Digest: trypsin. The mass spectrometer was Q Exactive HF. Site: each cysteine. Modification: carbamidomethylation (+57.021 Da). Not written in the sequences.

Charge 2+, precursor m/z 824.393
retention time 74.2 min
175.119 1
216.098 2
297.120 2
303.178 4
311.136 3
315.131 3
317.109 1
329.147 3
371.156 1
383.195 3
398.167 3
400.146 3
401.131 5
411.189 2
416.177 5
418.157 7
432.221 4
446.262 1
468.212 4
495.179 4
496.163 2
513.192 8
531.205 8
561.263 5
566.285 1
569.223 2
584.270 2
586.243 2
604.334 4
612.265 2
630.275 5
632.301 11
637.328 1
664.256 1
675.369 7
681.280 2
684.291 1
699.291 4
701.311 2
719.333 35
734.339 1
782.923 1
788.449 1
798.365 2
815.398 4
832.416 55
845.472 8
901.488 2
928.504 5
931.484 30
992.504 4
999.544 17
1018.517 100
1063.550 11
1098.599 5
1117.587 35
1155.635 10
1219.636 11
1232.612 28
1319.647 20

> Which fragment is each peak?
175.119 [y1] | 303.178 [y2] | 432.221 [y3] | 561.263 [y4] | 632.301 [y5] | 719.333 [y6] | 832.416 [y7] | 931.484 [y8] | 1018.517 [y9] | 1117.587 [y10] | 1232.612 [y11] | 1319.647 [y12] | 329.147 [b3] | 416.177 [b4] | 531.205 [b5] | 630.275 [b6] | 311.136 [b3-H2O] | 398.167 [b4-H2O] | 513.192 [b5-H2O] | 612.265 [b6-H2O] | 699.291 [b7-H2O] | 798.365 [b8-H2O] | 815.398 [prec-H2O 2+] | 216.098 [int. TN] | 317.109 [int. NSD] | 418.157 [int. TNSD]

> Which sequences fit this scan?
(+42.01)-ATNSDVSVLSAEEQR
Reliability: very strong, 99%
Probably mixed in: QADIGVAM(+15.99)GIAGTEVAK, charge 2, m/z 823.93; its peaks: 315.131 [b3] | 446.262 [y4] | 604.334 [y6] | 675.369 [y7] | 788.449 [y8] | 845.472 [y9] | 992.504 [y10] | 1063.550 [y11] | 1219.636 [y13]